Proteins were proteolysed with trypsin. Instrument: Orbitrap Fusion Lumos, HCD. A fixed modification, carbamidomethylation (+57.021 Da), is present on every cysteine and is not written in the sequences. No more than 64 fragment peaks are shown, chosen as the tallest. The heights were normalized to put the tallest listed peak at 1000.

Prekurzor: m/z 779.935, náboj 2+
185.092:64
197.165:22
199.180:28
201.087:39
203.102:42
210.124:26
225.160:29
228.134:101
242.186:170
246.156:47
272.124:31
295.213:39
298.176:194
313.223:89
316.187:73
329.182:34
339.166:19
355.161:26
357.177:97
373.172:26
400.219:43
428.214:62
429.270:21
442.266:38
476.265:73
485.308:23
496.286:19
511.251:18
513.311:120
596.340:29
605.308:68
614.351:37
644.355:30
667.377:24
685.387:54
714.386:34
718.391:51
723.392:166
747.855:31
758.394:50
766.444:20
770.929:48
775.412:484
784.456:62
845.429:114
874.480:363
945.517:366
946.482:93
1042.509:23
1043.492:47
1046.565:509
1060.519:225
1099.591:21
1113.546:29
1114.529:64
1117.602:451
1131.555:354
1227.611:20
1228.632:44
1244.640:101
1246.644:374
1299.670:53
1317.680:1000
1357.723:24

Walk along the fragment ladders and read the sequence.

Neutral precursor mass: 1557.855 Da, from m/z 779.935 at charge 2+.

Reading from the C-terminal end, the y series starts at water plus a proton (19.018):
y2 246.156: +227.138 = tentatively A + R, or L/I + N, or Q + V, order unknown
y4 476.265: +230.109 = tentatively E + T, or M + V, order unknown
y5 605.308: +129.043 = E
y6 718.391: +113.083 = L/I
y7 775.412: +57.021 = G
y8 874.480: +99.068 = V
y9 945.517: +71.037 = A
y10 1046.565: +101.048 = T
y11 1117.602: +71.037 = A
y12 1246.644: +129.042 = E
y13 1317.680: +71.036 = A
From the last y ion to the intact peptide (MH+): 241.18 = tentatively K + L/I, order unknown

b series, read from the N-terminus, beginning at a proton (1.007):
b2 242.186: +241.179 = tentatively K + L/I, order unknown
b3 313.223: +71.037 = A
b4 442.266: +129.043 = E
b6 614.351: +172.085 = tentatively A + T, order unknown
b7 685.387: +71.036 = A
b8 784.456: +99.069 = V

Combined: <241.179>AEATAVGLE<230.109><227.138>. These steps give only the mass of each gap. L stands for leucine or isoleucine, which have the same mass.

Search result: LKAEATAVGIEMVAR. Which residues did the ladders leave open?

The gap of 241.179 is LK, calculated 241.179.
The gap of 230.109 is MV, calculated 230.109.
The gap of 227.138 is AR, calculated 227.138.
Its calculated mass is 1557.855 Da, and the precursor gives 1557.855.

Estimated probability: 99%
Peak identities: 201.09 AE internal; 225.16 b2-NH3; 228.13 AVG internal; 242.19 b2; 246.16 y2; 272.12 AEA internal; 295.21 b3-H2O; 313.22 b3; 329.18 KAE internal; 373.17 AEAT internal; 400.22 KAEA internal; 442.27 b4; 476.27 y4; 596.34 b6-H2O; 605.31 y5; 614.35 b6; 667.38 b7-H2O; 685.39 b7; 714.39 y14-H2O^2; 718.39 y6; 723.39 y14^2; 766.44 b8-H2O; 770.93 prec-H2O^2; 775.41 y7; 784.46 b8; 874.48 y8; 945.52 y9; 1046.57 y10; 1099.59 y11-H2O; 1117.60 y11; 1228.63 y12-H2O; 1246.64 y12; 1299.67 y13-H2O; 1317.68 y13
Probable co-eluting peptide: TTLIANTSNMPVAAR [z=2] - 203.10 b2; 316.19 b3; 429.27 b4; 513.31 y5; 644.36 y6; 758.39 y7; 845.43 y8; 946.48 y9; 1060.52 y10; 1131.56 y11; 1244.64 y12; 1357.72 y13